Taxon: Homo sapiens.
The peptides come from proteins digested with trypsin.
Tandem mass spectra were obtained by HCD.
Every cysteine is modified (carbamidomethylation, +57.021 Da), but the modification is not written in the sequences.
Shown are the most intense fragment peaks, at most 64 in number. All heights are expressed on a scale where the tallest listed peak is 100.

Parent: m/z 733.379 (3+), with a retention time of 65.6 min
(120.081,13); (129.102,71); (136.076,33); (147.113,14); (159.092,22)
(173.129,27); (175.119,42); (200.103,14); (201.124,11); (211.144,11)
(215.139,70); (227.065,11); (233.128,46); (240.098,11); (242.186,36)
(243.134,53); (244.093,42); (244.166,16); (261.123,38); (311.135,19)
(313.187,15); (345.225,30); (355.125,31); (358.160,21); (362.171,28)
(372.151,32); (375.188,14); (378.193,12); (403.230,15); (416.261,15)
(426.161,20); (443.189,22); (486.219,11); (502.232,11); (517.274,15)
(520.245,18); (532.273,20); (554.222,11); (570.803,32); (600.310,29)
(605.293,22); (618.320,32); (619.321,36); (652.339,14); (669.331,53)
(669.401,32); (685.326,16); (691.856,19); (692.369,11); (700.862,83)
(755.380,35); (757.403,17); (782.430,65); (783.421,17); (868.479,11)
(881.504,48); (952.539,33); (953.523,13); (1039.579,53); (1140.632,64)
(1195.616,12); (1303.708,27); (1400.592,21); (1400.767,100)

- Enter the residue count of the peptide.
  It contains 19 residues.

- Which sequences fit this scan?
  LEDQQALPYTSAVLHEVQ(deam)R
Confidence in the match: 90%
Not ruled out: none close

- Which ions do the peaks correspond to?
  136.076: immonium Y | 175.119: y1 | 215.139: a2 | 243.134: b2 | 313.187: internal QAL | 358.160: b3 | 362.171: internal PYT | 372.151: internal DQQ | 403.230: y3 | 443.189: internal DQQA | 486.219: b4 | 532.273: y4 | 570.803: y10++ | 652.339: y11++ | 669.331: y5 | 691.856: y12-H2O++ | 700.862: y12++ | 757.403: y13++

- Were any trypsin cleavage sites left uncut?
  Zero missed sites.